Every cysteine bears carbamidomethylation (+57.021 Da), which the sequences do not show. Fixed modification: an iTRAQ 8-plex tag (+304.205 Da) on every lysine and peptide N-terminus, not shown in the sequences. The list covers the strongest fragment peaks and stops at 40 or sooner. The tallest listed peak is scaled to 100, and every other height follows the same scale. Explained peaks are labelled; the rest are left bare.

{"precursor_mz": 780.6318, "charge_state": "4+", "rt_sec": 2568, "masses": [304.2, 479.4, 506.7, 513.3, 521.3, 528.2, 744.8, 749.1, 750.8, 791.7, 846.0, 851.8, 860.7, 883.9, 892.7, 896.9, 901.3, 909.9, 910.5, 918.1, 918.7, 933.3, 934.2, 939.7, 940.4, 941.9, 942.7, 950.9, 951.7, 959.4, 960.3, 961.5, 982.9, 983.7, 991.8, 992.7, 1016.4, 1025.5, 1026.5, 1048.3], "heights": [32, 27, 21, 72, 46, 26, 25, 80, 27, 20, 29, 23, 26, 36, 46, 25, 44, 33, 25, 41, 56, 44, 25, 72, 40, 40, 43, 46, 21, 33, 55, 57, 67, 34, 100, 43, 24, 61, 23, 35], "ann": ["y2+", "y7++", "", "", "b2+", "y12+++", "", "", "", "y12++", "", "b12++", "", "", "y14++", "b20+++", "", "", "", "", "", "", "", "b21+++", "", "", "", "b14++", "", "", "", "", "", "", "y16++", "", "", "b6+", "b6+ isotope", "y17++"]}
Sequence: TDM(+15.99)DNQIVVSDYAQM(+15.99)DRVLREER
Match confidence: highly likely
PTMs: oxidation on M3 and oxidation on M15 | Elemental formula: C121[13C]7H211N38[15N]O47S2 | Intensity explained: 36% | Source protein: T-complex protein 1 subunit delta (Cct4, Q7TPB1) | Residues: 258-280

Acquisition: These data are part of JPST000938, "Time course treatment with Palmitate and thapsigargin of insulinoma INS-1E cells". In terms of species, the sample is from Rattus rattus. Experimental condition: material: INS-1E insulinoma cells; strain: INS-1E. For digestion, trypsin was used. Spectra were acquired by CID fragmentation; the instrument was LTQ Orbitrap Velos. Expect fragment mass errors of up to 0.5 m/z.